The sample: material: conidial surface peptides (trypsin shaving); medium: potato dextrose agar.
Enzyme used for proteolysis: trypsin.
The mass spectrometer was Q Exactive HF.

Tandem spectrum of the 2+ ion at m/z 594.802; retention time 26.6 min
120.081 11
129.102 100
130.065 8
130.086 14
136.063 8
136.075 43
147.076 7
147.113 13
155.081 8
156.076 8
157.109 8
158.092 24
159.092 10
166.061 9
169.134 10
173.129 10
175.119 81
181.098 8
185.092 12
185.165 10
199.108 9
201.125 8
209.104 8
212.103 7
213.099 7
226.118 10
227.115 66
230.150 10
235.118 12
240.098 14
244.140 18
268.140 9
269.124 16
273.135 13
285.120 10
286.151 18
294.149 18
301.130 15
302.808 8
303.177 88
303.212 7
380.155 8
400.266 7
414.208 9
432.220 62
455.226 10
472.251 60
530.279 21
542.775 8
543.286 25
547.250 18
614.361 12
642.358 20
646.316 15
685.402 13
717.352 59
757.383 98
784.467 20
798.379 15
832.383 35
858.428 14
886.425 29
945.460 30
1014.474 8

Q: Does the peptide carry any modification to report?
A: Negative.

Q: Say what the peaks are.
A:
m/z 757.38: b7
m/z 303.18: y2
m/z 175.12: y1
m/z 227.12: b2-NH3
m/z 432.22: y3
m/z 472.25: b4
m/z 717.35: y6
m/z 832.38: y7
m/z 945.46: y8
m/z 886.43: b8
m/z 543.29: b5
m/z 158.09: y1-NH3
m/z 642.36: b6
m/z 547.25: y4
m/z 244.14: b2
m/z 286.15: y2-NH3
m/z 646.32: y5
m/z 858.43: a8
m/z 614.36: a6
m/z 455.23: b4-NH3
m/z 414.21: y3-H2O
m/z 542.78: y9-NH3^2+
m/z 157.11: y1-H2O
m/z 1014.47: b9

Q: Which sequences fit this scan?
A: SRLDAVDEQR
Conf.: 99%

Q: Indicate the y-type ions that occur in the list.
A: y1, y2, y3, y4, y5, y6, y7 and y8.

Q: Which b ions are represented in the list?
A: b2, b4, b5, b6, b7, b8 and b9.

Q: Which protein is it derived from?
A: Eisosome protein 1 (IFM53868_05987, A0ABQ1AXI1, Aspergillus udagawae), residues 377 to 386; it is shared, with other genes numbering 6.